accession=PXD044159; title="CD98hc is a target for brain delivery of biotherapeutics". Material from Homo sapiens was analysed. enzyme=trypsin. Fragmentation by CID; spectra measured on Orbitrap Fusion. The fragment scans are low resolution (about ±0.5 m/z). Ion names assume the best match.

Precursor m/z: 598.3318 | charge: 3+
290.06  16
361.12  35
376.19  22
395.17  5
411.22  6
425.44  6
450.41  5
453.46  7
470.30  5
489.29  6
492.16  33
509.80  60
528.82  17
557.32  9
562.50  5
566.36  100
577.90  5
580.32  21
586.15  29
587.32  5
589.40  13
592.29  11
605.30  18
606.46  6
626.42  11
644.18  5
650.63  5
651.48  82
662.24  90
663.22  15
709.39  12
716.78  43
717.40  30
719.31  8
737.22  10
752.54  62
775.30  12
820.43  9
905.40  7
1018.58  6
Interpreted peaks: y2 +DR 290.06, y3 +A 361.12, y4 +M 492.16, y5 +L 605.30, y6 +G 662.24, y7 +L 775.30, y10^2 +PAL 528.82, b5 737.22, b7 +PA 905.40, b7^2 453.46, b8 +L 1018.58, b8^2 509.80, b9^2 +L 566.36, b11^2 +GL 651.48, b12^2 +M 716.78, b13^2 +A 752.54, y6-18 644.18, b5-18 719.31, b9-18^2 557.32, a5 709.39, prec-18^3 592.29, y5 isotope 606.46, y6 isotope 663.22
Candidate: (tmt)-AFTSTPALLGLMADR
Match confidence: 99%
Lower-ranked matches: none found
Mods: a TMT 6/10/11-plex tag on the N-terminus
Theoretical neutral mass: 1791.9756 Da
Precursor error: -1.1 ppm
Cleavages seen: 8 of 14
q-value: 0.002
Protein match: Ral guanine nucleotide dissociation stimulator-like 2 (RGL2, O15211)
Protein positions: 126-140
Taxon: Homo sapiens